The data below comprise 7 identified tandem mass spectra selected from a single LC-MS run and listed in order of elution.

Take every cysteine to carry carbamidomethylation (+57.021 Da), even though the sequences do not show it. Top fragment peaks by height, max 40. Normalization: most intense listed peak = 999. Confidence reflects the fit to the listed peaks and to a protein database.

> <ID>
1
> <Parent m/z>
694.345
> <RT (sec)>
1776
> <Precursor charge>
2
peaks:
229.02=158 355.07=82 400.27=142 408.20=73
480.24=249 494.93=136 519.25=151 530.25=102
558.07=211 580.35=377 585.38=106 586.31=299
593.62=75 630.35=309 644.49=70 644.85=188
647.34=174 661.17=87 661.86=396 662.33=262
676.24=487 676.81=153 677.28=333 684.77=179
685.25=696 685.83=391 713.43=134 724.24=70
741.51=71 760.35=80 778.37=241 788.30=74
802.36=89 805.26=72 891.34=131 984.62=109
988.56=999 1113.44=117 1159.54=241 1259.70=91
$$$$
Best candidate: VEGNPIMQDEKK, 0.99
Mods: none | Protein's organism: Prymnesium parvum | Precursor neutral mass: 1386.675 Da
Peak assignments: y4 (519.25); y5 (647.34); y6 (778.37); y7 (891.34); y8 (988.56); y8++ (494.93); y10 (1159.54); y10++ (580.35); y11++ (644.85); b2 (229.02); b4 (400.27); b7 (741.51); b10 (1113.44); y6-H2O (760.35); b5-NH3 (480.24); b7-NH3 (724.24); p-H2O++ (685.25)

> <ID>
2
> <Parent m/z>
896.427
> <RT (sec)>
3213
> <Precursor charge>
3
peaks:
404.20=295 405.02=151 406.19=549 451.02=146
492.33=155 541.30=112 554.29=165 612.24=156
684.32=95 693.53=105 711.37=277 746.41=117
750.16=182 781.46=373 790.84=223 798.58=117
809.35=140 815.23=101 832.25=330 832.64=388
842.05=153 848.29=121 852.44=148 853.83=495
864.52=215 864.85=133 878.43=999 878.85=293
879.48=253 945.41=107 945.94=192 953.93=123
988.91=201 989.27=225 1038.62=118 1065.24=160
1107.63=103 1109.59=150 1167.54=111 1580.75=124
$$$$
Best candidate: GAPEDAAVSSANTGHGSAPQTPLGNQPR, 0.90
Mods: none | Protein's organism: Prymnesium parvum | Precursor neutral mass: 2686.259 Da
Peak assignments: y6 (684.32); y7 (781.46); y10 (1107.63); y16++ (809.35); y20++ (989.27); y21++ (1038.62); y23++ (1109.59); y24++ (1167.54); y26+++ (853.83); b6 (541.30); b7 (612.24); b8 (711.37); b9 (798.58); b18 (1580.75); b18++ (790.84); b21++ (953.93); y8-H2O (864.52); y22-H2O++ (1065.24); b17-H2O++ (746.41); y5-NH3 or y10++ (554.29)

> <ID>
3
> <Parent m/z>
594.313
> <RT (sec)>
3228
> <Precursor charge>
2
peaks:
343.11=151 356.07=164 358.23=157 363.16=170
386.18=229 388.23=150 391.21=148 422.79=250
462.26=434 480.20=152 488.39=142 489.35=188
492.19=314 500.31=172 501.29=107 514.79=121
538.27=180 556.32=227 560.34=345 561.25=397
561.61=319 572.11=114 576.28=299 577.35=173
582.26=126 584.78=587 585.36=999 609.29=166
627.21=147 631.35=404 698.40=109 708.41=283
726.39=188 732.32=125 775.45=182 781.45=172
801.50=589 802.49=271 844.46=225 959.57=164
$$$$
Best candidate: VSGAFHTPLMK, 0.90
Mods: none | Protein's organism: Prymnesium parvum | Precursor neutral mass: 1186.611 Da
Peak assignments: y3 (391.21); y4 (488.39); y6 (726.39); b5 (462.26); y6-H2O (708.41); p-H2O++ (585.36)

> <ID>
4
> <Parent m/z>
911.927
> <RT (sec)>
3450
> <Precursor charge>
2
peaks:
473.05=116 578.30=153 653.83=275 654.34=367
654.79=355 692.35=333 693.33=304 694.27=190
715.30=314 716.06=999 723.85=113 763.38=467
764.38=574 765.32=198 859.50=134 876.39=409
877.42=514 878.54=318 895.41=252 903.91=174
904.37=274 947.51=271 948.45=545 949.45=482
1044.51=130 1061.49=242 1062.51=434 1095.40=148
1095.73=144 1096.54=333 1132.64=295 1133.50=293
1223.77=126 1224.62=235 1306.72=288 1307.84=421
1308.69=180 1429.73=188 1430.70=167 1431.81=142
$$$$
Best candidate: DTQQQQFALANDAGSTK, 0.90
Mods: none | Protein's organism: Prymnesium parvum | Precursor neutral mass: 1821.839 Da
Peak assignments: y6 (578.30); y7 (692.35); y8 (763.38); y10 (947.51); b7-NH3 or y9-NH3 (859.50); b7 or y9 (876.39); p-NH3++ (903.91)

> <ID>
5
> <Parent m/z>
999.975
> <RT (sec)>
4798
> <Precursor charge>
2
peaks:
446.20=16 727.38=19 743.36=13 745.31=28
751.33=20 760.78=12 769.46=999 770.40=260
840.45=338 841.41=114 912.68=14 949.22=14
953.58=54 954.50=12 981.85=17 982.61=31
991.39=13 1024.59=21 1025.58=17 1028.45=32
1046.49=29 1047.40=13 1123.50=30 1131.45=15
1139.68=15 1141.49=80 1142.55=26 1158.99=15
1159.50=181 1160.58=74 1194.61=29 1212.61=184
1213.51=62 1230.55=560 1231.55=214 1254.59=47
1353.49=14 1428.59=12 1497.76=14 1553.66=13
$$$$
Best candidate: DADVTGSVDDAIAPPEAEVK, 0.90
Mods: none | Protein's organism: Prymnesium parvum | Precursor neutral mass: 1997.935 Da
Peak assignments: y7 (769.46); y8 (840.45); y9 (953.58); y10 (1024.59); y12 (1254.59); b8 (745.31); b11 (1046.49); b12 (1159.50); b13 (1230.55); b16 (1553.66); y7-H2O (751.33); b8-H2O (727.38); b11-H2O (1028.45); b12-H2O (1141.49); b13-H2O (1212.61); y7 isotope (770.40); y8 isotope (841.41); y9 isotope (954.50); y10 isotope (1025.58); b11 isotope (1047.40); b12-H2O isotope (1142.55); b12 isotope (1160.58); b13-H2O isotope (1213.51); b13 isotope (1231.55)

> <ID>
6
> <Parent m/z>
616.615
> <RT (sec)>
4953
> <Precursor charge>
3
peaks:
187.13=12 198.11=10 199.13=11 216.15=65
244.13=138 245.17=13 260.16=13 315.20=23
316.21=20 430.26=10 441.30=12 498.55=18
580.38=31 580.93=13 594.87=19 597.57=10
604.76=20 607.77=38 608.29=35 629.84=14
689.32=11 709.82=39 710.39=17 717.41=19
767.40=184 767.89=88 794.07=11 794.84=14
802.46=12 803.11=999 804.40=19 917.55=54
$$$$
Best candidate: GWADCVYDNHQIELK, 0.99
Mods: only the fixed ones | Protein's organism: Prymnesium parvum | Precursor neutral mass: 1846.823 Da
Peak assignments: y9++ (580.38); y11++ (709.82); y13++ (803.11); b2 (244.13); b3 (315.20); a2 (216.15); y6 or y12++ (767.40)

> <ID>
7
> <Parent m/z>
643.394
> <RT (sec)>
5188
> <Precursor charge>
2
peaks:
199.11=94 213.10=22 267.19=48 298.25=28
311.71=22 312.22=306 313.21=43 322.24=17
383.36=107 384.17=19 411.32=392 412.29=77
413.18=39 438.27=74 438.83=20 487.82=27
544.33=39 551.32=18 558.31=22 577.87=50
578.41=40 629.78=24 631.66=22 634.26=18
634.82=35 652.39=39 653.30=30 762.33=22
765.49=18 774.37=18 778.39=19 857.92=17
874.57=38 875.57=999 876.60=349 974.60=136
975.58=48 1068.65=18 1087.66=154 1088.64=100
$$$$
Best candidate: VVIVPGYGLAVAK, 0.99
Mods: none | Protein's organism: Prymnesium parvum | Precursor neutral mass: 1284.773 Da
Peak assignments: y6 (558.31); y9 (875.57); y9++ (438.27); y10 (974.60); y10++ (487.82); y11 (1087.66); y11++ (544.33); b2 (199.11); b3 (312.22); b4 (411.32); b11 (1068.65); a4 (383.36); b4 isotope (412.29); y9 isotope (876.60); y10 isotope (975.58); y11 isotope (1088.64)

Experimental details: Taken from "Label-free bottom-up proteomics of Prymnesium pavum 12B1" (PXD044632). Sample organism: Prymnesium parvum. Digested with trypsin. Data were collected with CID fragmentation on Orbitrap Fusion. Fragment masses are of low resolution, good to about 0.5 m/z.